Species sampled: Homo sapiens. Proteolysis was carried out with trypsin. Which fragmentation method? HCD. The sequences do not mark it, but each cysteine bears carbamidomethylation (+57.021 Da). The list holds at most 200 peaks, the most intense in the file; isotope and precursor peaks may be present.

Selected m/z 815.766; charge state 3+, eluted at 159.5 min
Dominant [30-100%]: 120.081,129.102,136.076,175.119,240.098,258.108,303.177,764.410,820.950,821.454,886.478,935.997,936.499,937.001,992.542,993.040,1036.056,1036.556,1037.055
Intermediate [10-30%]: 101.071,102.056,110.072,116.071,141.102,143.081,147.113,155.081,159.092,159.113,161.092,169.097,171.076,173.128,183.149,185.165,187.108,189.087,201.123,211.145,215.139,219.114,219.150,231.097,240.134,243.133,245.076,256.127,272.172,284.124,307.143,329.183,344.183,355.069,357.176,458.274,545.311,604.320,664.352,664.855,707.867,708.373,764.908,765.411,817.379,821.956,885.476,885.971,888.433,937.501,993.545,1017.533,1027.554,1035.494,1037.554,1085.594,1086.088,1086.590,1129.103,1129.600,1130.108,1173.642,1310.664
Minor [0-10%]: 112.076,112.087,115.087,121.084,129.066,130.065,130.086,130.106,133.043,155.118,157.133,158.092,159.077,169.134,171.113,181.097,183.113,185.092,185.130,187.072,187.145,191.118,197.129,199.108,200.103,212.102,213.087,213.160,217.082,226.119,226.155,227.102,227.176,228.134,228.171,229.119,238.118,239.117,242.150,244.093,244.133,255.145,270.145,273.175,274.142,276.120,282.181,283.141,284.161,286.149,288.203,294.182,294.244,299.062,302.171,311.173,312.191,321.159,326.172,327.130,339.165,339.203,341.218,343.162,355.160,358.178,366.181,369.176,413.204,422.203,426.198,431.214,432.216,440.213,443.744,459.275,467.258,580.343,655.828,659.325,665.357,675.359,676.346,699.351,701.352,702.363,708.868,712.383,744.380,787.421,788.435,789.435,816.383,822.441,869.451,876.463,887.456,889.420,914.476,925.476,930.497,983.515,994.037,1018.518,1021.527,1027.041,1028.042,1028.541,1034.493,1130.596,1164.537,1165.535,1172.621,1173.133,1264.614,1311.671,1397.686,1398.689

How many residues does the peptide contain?
It has 23 residues.

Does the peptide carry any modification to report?
No modification to report.

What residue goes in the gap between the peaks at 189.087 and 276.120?
Measured gap 87.033 versus residue mass 87.032: a match to serine (S).

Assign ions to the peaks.
175.119 y1, 303.177 y3, 432.216 y4, 545.311 y5, 787.421 y7, 1017.533 y9, 664.352 y12++, 707.867 y13++, 764.410 y14++, 820.950 y15++, 885.476 y16++, 935.997 y17++, 992.542 y18++, 1036.056 y19++, 1085.594 y20++, 1129.103 y21++, 1172.621 y22++, 189.087 b2, 276.120 b3, 676.346 b7, 886.478 b17++, 158.092 y1-NH3, 286.149 y3-NH3, 1310.664 y12-NH3, 1397.686 y13-NH3, 699.351 y13-NH3++, 876.463 y16-H2O++, 1027.041 y19-H2O++, 1027.554 y19-NH3++, 171.076 b2-H2O, 258.108 b3-H2O, 357.176 b4-H2O, 161.092 a2, 101.071 internal-GA-CO, 129.066 internal-GA, 155.081 internal-PG, 159.077 internal-EG-CO, 159.113 internal-SV-CO, 169.097 internal-SV-H2O, 173.128 internal-SI-CO, 183.113 internal-SI-H2O, 185.092 internal-SP, 187.072 internal-EG, 187.108 internal-SV, 187.145 internal-IT-CO, 197.129 internal-IT-H2O, 201.123 internal-SI, 213.087 internal-TE-H2O, 215.139 internal-IT, 227.176 internal-II, 231.097 internal-TE, 243.133 internal-EI, 256.127 internal-SSV-H2O, 274.142 internal-SSV, 284.161 internal-SIT-H2O, 302.171 internal-SIT, 326.172 internal-ITE-H2O, 344.183 internal-ITE, 431.214 internal-SITE, 102.056 immonium E, 112.087 immonium R-NH3, 358.178 b4-H2O iso1, 664.855 y12++ iso1, 665.357 y12++ iso2, 708.373 y13++ iso1, 708.868 y13++ iso2, 764.908 y14++ iso1, 765.411 y14++ iso2, 821.454 y15++ iso1, 821.956 y15++ iso2, 885.971 y16++ iso1, 936.499 y17++ iso1, 937.001 y17++ iso2, 937.501 y17++ iso3, 993.040 y18++ iso1, 993.545 y18++ iso2, 1036.556 y19++ iso1, 1037.055 y19++ iso2, 1037.554 y19++ iso3, 1086.088 y20++ iso1, 1086.590 y20++ iso2, 1129.600 y21++ iso1, 1130.108 y21++ iso2, 1173.133 y22++ iso1, 1173.642 y22++ iso2, 1311.671 y12-NH3 iso1, 1398.689 y13-NH3 iso1

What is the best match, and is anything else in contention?
TSSVSITEIISPGRTELEIEGAR (high, 99%)

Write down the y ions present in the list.
y1, y3, y4, y5, y7, y9, y12, y13, y14, y15, y16, y17, y18, y19, y20, y21 and y22.